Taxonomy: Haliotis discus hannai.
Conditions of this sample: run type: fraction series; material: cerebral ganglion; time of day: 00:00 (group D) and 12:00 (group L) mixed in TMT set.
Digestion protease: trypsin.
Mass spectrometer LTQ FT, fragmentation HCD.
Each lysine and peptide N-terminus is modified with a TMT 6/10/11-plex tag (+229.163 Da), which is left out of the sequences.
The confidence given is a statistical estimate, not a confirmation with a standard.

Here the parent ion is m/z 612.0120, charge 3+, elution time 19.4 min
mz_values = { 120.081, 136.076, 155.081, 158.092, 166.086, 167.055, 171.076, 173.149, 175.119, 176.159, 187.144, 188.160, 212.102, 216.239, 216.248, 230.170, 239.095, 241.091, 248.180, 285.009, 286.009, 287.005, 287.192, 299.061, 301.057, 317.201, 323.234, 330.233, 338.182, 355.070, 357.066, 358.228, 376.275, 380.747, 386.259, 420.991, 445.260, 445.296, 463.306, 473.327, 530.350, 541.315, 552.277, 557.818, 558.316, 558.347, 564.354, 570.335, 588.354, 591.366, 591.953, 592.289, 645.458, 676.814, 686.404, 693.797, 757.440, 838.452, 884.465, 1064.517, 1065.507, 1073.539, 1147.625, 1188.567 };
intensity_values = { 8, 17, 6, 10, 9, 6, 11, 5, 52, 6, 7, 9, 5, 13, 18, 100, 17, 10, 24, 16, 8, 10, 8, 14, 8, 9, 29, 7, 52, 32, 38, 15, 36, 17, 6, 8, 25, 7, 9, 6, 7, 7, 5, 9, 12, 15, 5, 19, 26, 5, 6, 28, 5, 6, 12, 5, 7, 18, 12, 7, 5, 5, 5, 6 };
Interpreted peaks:
ion	m/z
y1	175.119
y3	645.458
y3^2+	323.234
y4^2+	380.747
y8	1147.625
b1	317.201
b2	445.260
b3	558.347
b4	686.404
b5	757.440
b8	1073.539
b9	1188.567
y1-NH3	158.092
b3-NH3	541.315
a3	530.350
intact tag	230.170
Best match: SQLQASNDDLKR at M+1
Estimated probability: 99%
PTMs: only the fixed ones; Formula: C71[13C]8H135N21[15N]2O26; Explained intensity: 33%; Bond coverage: 8 of 11; Protein match: Paramyosin (A0A286QYA2); Position in protein: 228-239; Residues whose order the peaks leave open: S6-D8, L10-K11